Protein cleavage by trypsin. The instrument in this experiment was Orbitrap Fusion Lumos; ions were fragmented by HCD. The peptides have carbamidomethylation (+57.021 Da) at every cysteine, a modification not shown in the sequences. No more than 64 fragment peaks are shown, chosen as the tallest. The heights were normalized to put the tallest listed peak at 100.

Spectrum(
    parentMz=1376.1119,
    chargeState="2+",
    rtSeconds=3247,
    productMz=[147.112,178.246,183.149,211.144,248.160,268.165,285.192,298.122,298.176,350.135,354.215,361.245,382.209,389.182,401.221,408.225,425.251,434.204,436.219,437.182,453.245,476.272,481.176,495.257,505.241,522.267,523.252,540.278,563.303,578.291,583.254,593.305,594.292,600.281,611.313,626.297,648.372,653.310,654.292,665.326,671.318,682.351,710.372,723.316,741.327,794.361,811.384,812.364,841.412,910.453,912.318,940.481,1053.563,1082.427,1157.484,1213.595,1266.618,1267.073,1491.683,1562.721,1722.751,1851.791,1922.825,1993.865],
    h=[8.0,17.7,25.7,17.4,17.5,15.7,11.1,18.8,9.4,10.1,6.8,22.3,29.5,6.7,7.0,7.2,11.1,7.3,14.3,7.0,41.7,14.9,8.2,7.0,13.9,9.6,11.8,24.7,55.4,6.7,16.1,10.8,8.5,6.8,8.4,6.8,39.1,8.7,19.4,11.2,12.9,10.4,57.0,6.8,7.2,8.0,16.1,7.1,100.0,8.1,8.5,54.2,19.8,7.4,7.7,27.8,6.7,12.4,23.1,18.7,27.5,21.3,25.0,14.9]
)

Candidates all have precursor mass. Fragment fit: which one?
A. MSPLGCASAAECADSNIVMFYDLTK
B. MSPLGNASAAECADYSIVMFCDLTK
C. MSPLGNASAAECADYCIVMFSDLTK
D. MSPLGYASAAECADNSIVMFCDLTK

(C)
b and y ions with a match: 5 for A, 14 for B, 19 for C and 6 for D.

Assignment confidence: 99%
Marked peaks: [(147.112, "y1+"), (183.149, "int PL-CO"), (211.144, "int PL"), (248.160, "y2+"), (268.165, "int PLG"), (298.122, "b3-H2O+"), (298.176, "int SPL"), (350.135, "int ADY"), (361.245, "y3+"), (382.209, "int PLGN"), (437.182, "int YCI"), (453.245, "int PLGNA"), (476.272, "y4+"), (481.176, "int MFSD"), (540.278, "int PLGNAS"), (563.303, "y5+"), (583.254, "b6-NH3+"), (600.281, "b6+"), (653.310, "b7-H2O+"), (654.292, "b7-NH3+"), (671.318, "b7+"), (710.372, "y6+"), (741.327, "b8-NH3+"), (811.384, "b9-H2O+"), (812.364, "b9-NH3+"), (841.412, "y7+"), (940.481, "y8+"), (1053.563, "y9+"), (1213.595, "y10+"), (1267.073, "y23++"), (1491.683, "y12+"), (1562.721, "y13+"), (1722.751, "y14+"), (1851.791, "y15+"), (1922.825, "y16+"), (1993.865, "y17+")]